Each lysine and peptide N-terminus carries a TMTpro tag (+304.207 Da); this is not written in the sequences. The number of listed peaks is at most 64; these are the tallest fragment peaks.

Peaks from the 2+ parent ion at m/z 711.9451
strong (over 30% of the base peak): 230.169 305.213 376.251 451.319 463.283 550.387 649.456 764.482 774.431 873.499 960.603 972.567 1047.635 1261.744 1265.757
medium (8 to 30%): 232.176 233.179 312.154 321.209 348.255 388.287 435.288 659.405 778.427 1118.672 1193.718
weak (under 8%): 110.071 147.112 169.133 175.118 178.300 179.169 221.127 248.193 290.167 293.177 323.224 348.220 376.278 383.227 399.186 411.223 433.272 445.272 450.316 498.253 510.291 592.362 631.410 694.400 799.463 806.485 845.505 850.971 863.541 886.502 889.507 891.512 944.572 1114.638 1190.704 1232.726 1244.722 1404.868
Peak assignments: 451.319 is y1 | 774.431 is b5 | 376.251 is b1 | 463.283 is b2 | 649.456 is y3 | 960.603 is y6 | 550.387 is y2 | 873.499 is b6 | 972.567 is b7 | 305.213 is intact tag | 764.482 is y4 | 1047.635 is y7 | 659.405 is b4 | 348.255 is a1 | 435.288 is a2 | 312.154 is int PVD | 411.223 is int PVDV | 631.410 is a4 | 399.186 is int SPVD | 845.505 is a6 | 510.291 is int PVDVV | 445.272 is b2-H2O | 944.572 is a7
Candidates, best first:
1) ASPVDVVK, probability 99%
Modified residues: only the fixed ones; Mass error: +1.2 ppm; Backbone bonds with an ion: 6 of 7; Order not fixed by the main ion series: P3-V4

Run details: Material from Mus musculus was analysed. Sample details: strain: C57BL/6J; genotype: wild type; mixed in run: ages 6, 15, 24 and 30 months. Digestion was done with trypsin. The instrument used was Orbitrap Fusion Lumos.